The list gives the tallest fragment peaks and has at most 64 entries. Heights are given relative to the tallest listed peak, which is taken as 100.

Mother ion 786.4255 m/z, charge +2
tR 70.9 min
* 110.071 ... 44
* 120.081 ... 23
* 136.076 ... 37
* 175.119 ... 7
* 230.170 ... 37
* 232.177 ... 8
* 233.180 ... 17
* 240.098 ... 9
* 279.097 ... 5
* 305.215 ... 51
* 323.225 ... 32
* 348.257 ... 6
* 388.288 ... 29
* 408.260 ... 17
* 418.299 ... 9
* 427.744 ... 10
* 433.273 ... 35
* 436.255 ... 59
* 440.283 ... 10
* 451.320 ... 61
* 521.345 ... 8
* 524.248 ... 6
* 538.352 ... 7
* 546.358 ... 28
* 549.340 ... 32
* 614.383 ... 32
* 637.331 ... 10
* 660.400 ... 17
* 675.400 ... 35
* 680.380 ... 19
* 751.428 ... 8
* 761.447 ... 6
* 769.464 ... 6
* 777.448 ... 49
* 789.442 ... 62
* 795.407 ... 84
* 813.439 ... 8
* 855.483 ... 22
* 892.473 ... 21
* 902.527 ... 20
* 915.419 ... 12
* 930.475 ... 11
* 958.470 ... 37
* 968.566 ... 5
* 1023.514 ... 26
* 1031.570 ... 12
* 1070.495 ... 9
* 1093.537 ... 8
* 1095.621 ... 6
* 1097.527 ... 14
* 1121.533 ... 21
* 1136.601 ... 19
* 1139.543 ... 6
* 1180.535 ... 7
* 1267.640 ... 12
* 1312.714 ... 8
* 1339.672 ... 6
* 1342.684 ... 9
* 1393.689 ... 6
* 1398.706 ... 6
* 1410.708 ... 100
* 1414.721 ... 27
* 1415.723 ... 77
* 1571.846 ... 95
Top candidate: (tmtpro)-MIMDYYK(tmtpro)
Est. probability: 99%
Elemental formula: C60[13C]14H116N10[15N]4O18S2 | Calculated mass: 1570.8385 Da | Mass error: -1.3 ppm | Backbone bonds with an ion: 6 of 6 | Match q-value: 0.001 | Source protein: Voltage-dependent R-type calcium channel subunit alpha-1E (Cacna1e, Q07652) | Residues the ladder does not order: none
Fragment matches: 451.320 is y1, 614.383 is y2, 777.448 is y3, 892.473 is y4, 1023.514 is y5, 1136.601 is y6, 436.255 is b1, 549.340 is b2, 680.380 is b3, 795.407 is b4, 958.470 is b5, 1121.533 is b6, 408.260 is a1, 521.345 is a2, 930.475 is a5, 1093.537 is a6, 1571.846 is prec, 136.076 is imm(Y), 305.215 is intact tag

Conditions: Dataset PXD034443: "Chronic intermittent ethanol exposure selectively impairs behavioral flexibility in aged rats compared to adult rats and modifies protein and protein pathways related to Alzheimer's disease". Taxonomy: Rattus norvegicus. Experimental condition: material: hippocampus; time: young adult (8 weeks old at start); tmt mix: ethanol gavage and water gavage rats; fraction: 13. Proteins were proteolysed with trypsin. Instrument of acquisition: Q Exactive HF.